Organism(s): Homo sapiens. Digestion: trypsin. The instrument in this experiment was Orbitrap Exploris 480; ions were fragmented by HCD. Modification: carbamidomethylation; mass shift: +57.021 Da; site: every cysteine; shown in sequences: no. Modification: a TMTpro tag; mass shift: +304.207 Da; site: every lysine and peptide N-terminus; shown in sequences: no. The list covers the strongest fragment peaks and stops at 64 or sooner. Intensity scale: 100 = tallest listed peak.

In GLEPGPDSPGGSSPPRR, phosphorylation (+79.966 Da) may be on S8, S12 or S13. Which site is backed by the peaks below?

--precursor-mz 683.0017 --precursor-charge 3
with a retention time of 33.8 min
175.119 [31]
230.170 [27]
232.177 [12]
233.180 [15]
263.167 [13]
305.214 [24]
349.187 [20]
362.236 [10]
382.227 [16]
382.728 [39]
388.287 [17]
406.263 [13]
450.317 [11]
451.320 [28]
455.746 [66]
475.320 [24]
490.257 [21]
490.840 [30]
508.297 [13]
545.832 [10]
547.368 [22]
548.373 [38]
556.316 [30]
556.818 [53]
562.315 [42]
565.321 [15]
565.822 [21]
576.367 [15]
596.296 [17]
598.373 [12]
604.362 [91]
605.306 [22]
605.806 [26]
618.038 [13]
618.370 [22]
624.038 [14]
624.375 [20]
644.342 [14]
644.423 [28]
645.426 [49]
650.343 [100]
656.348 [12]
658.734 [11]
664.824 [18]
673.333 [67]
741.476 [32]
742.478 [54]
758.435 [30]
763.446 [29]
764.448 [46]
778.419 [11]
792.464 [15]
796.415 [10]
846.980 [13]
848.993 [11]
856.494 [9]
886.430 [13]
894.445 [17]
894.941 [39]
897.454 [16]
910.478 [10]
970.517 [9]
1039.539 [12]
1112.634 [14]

Position of the modification: S8. Written out: GLEPGPDS(ph)PGGSSPPRR. Putting the modification on S8 matches y9²⁺ at 455.746 and y9 at 910.478; putting it on S12 does not. There is a fit between y9²⁺ at 455.746 and y9 at 910.478 and S8, and none between y9²⁺ at 455.746 and y9 at 910.478 and S13.

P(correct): 99%
Fragment annotation:
y1: 175.12
y4²⁺: 263.17
tag ion: 305.21
b1: 362.24
y9²⁺: 455.75
b2: 475.32
y10-H3PO4²⁺: 490.26
y4-NH3: 508.30
a3: 576.37
y12-H3PO4²⁺: 596.30
b3: 604.36
p-H3PO4³⁺: 650.34
y14-H3PO4²⁺: 673.33
b5: 758.44
y9: 910.48
b7: 970.52
b8-H3PO4: 1039.54